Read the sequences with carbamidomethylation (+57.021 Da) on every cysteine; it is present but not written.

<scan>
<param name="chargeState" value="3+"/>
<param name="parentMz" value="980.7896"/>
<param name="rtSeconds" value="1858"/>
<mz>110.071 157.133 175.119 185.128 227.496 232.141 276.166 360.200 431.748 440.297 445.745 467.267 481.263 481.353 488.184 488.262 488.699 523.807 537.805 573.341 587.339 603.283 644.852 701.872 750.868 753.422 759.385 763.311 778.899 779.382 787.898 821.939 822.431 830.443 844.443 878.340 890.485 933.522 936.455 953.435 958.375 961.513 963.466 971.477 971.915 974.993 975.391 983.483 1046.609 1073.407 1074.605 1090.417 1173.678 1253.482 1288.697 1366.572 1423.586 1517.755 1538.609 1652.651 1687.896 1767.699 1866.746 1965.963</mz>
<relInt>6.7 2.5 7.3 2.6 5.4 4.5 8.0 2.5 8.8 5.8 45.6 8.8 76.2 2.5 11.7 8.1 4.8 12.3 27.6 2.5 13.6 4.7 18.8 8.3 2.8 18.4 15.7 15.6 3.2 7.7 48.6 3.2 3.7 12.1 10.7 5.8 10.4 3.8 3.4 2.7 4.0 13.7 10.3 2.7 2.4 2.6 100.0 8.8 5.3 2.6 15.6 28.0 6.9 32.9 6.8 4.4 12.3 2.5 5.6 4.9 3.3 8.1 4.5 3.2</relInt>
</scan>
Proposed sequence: ALVRPSEHAIVDNDGLYDPDCDQQGR 0.99
Modifications: only the fixed ones
Explained intensity: 86%
Bond coverage: 21 of 25
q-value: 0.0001
Neutral mass: 2939.347 Da
Order not shown by the fragments: A1-L2, V3-R4, P5-E7
Explained peaks: 110.071: immonium H, 157.133: a2, 175.119: y1, 185.128: b2, 232.141: y2, 360.200: y3, 440.297: b4, 445.745: b8++, 481.263: b9++, 488.262: y4, 537.805: b10++, 587.339: b11++, 603.283: y5, 644.852: b12++, 701.872: b13++, 750.868: b14-NH3++, 753.422: b7, 759.385: b14++, 763.311: y6, 778.899: b15-H2O++, 779.382: b15-NH3++, 787.898: b15++, 844.443: b16++, 878.340: y7, 890.485: b8, 933.522: a9, 958.375: y8-NH3, 961.513: b9, 975.391: y8, 983.483: b18++, 1046.609: a10, 1073.407: y9-NH3, 1074.605: b10, 1090.417: y9, 1173.678: b11, 1253.482: y10, 1288.697: b12, 1366.572: y11, 1423.586: y12, 1517.755: b14, 1538.609: y13, 1652.651: y14, 1687.896: b16, 1767.699: y15, 1866.746: y16, 1965.963: b18

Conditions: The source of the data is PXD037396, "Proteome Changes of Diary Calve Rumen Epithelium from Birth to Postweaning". In terms of species, the sample is from Bos taurus. Conditions of this sample: strain: Holstein; material: rumen epithelium. enzyme=trypsin. Instrument: Q Exactive HF, HCD.